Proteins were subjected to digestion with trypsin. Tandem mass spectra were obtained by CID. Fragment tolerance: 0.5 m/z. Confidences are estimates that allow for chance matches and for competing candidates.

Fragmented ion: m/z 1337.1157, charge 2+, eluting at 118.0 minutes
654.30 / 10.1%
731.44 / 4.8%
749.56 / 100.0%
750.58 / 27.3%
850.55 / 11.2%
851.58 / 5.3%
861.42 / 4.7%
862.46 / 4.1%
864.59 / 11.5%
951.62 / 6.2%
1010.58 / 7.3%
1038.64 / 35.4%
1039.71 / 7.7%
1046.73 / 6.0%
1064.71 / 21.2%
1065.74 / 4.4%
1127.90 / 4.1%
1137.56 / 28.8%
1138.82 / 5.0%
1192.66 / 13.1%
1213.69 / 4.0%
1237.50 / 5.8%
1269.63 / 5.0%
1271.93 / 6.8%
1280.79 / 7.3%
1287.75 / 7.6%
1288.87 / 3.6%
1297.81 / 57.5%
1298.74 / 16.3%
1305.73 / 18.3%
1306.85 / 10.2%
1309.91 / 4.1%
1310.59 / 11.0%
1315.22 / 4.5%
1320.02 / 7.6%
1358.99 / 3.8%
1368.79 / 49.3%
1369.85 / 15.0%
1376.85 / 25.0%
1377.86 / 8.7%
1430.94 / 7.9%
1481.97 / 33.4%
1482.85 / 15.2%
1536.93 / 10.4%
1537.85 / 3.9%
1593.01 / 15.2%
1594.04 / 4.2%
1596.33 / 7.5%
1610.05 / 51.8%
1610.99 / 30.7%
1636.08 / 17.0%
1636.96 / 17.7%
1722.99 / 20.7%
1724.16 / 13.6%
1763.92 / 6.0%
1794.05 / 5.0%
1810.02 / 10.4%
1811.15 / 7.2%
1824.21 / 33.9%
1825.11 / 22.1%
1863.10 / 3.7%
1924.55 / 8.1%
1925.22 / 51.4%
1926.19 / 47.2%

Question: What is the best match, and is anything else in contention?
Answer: SC[+57.0215]YQDPVTLQLAC[+57.0215]VC[+71.0371]DPGYIGSR [strong]

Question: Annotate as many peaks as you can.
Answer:
749.56 → y7
1297.81 → y11
1610.05 → y14
1925.22 → b16
1368.79 → y12
1926.19 → b16 13C
1038.64 → y9
1824.21 → y16
1481.97 → y13
1610.99 → y14 13C
1137.56 → y10
750.58 → y7 13C
1376.85 → b12
1825.11 → y16 13C
1064.71 → b9
1722.99 → y15
1305.73 → b11
1636.96 → b14 13C
1636.08 → b14
1298.74 → y11 13C
1482.85 → y13 13C
1593.01 → y14-NH3
1369.85 → y12 13C
1724.16 → y15 13C
1192.66 → b10
864.59 → y8
850.55 → b7
1536.93 → b13
1810.02 → b15
1306.85 → b11 13C
654.30 → b5
1377.86 → b12 13C
1039.71 → y9 13C
1287.75 → b11-H2O
1280.79 → y11-NH3
1811.15 → b15 13C
951.62 → b8
1046.73 → b9-H2O
851.58 → b7 13C
731.44 → y7-H2O
1065.74 → b9 13C
1594.04 → y14-NH3 13C
1213.69 → y21^2+
1537.85 → b13 13C
1358.99 → b12-H2O

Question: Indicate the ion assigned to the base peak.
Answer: m/z 749.56 is identified as y7, representing the last 7 residues (PGYIGSR), charge 1+.